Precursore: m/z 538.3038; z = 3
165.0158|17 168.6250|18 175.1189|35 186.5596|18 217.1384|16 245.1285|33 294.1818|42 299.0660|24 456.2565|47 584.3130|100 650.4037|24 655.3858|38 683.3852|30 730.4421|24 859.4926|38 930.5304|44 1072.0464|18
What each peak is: 456.2565 [b4], 584.3130 [b5], 655.3858 [a6], 683.3852 [b6], 730.4421 [y6], 859.4926 [y7], 930.5304 [y8]
Shortlist:
1. RLADQVAEIQQLTK: 90%
Formula: C69H121N21O23; Share of listed intensity explained: 57%; From protein: Rho guanine nucleotide exchange factor 10-like protein (Arhgef10l, A2AWP8); Location: 503-516; Organism: Mus musculus; Order not shown by the fragments: R1-D4, I9-K14

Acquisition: Derived from Mus musculus. The peptides come from proteins digested with trypsin. MS2 spectra: HCD, acquired on Orbitrap Exploris 480.